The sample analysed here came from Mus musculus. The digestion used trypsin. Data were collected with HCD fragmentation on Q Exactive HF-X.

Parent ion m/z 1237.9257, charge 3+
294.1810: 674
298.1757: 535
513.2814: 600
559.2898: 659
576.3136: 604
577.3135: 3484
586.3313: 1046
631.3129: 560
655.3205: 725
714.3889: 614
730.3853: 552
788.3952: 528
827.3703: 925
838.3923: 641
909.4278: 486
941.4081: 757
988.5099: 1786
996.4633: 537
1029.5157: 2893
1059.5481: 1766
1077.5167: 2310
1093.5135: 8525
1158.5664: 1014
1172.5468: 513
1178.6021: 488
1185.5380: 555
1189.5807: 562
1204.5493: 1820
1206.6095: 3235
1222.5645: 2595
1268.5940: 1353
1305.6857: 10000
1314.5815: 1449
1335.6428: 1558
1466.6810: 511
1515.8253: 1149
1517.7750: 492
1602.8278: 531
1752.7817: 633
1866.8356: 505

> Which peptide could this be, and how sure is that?
1. KIGYNPDTVAFVPISGWNGDNMLEPSANM[Oxidation]PWFK - 99%

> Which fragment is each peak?
ion	m/z
y2	294.1810
int PIS	298.1757
b5-NH3	559.2898
b5	576.3136
y4	577.3135
int PDTVAF	631.3129
int PISGWN	655.3205
b7	788.3952
y6	838.3923
y7	909.4278
b9	988.5099
y8	996.4633
y9-CH4SO	1029.5157
b10	1059.5481
y9	1093.5135
y10-CH4SO	1158.5664
b11-NH3	1189.5807
y10-H2O	1204.5493
b11	1206.6095
y10	1222.5645
b12	1305.6857
y11	1335.6428
y12	1466.6810
b14	1515.8253
y15	1752.7817

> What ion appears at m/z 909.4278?
It is y7 at m/z 909.4278: the last 7 residues (ANMPWFK), charge 1+.

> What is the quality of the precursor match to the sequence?
Calculated m/z: 1237.9252; error: +0.4 ppm.

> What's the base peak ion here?
m/z 1305.6857, ion b12, the first 12 residues (KIGYNPDTVAFV), charge 1+.